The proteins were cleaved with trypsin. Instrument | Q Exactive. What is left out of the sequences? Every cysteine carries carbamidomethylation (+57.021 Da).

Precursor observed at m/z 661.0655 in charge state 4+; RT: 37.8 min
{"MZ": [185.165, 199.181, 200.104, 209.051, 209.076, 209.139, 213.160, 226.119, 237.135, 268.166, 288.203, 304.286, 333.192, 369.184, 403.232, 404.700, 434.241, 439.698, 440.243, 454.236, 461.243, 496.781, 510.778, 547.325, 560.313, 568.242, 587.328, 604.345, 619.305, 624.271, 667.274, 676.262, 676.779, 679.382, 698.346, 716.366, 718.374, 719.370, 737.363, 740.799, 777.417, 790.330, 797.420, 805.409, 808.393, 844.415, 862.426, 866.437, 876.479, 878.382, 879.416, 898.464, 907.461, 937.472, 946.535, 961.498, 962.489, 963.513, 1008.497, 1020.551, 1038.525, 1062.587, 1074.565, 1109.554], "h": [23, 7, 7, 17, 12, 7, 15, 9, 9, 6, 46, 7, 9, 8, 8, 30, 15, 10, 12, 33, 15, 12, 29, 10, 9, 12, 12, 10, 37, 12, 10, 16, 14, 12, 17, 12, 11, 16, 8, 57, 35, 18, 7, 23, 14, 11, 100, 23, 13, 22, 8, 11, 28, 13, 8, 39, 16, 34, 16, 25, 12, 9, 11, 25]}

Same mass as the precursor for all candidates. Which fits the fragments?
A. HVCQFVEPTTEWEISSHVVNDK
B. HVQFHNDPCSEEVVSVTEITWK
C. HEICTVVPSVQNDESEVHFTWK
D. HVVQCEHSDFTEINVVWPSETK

B - HVQFHNDPCSEEVVSVTEITWK. Matched b and y ions stand at 1 for A, 13 for B, 3 for C and 1 for D.

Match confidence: 99%
Interpreted peaks: 209.139 = a2; 237.135 = b2; 333.192 = y2; 434.241 = y3; 439.698 = b7^2; 547.325 = y4; 568.242 = b9^2; 667.274 = b11-H2O^2; 740.799 = b12^2; 777.417 = y6; 790.330 = b13^2; 876.479 = y7; 878.382 = b7; 963.513 = y8; 1062.587 = y9